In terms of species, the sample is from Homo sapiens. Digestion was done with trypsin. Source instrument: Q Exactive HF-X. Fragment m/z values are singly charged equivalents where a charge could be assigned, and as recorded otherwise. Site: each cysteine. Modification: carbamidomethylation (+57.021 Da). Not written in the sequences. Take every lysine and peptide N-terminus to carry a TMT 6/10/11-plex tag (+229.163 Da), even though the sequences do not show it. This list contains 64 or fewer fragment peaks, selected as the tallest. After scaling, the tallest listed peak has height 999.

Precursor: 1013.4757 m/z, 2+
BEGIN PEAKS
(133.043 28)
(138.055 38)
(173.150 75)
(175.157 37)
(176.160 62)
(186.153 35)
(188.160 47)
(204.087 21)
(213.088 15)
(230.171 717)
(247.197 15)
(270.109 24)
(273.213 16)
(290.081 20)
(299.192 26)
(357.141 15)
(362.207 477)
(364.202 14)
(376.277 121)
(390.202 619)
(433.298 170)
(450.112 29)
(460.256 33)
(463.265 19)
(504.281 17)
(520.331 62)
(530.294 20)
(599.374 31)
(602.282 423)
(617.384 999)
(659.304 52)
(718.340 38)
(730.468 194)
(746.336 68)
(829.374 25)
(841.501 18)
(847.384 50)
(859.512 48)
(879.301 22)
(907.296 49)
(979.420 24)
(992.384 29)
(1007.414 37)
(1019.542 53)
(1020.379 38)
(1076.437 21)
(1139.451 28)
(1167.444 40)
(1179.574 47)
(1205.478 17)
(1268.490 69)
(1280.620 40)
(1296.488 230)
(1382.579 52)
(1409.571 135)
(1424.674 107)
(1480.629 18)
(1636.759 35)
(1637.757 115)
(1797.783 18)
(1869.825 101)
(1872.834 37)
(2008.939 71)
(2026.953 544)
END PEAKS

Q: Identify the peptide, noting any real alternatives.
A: CPDGSTCCELPSGK
ID confidence: 0.99

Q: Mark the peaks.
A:
617.384  y4
230.171  cleaved tag
390.202  b1
362.207  a1
602.282  b3
1296.488  b9
730.468  y5
433.298  y2
1409.571  b10
376.277  y1
1424.674  y11
1268.490  a9
746.336  b5
520.331  y3
1019.542  y7
659.304  b4
847.384  b6
859.512  y6
1179.574  y8
1167.444  b8
1280.620  y9
718.340  a5
1007.414  b7
1636.759  y13
599.374  y4-H2O
450.112  internal-CCE
1139.451  a8
133.043  C(cam) immonium
829.374  b6-H2O
979.420  a7
270.109  internal-PDG
290.081  internal-CE
841.501  y6-H2O
357.141  internal-PDGS
213.088  internal-PD

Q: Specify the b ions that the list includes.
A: b1, b3, b4, b5, b6, b7, b8, b9 and b10.

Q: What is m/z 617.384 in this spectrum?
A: The signal at m/z 617.384 is annotated y4: the last 4 residues (PSGK), charge 1+.

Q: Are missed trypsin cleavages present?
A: None.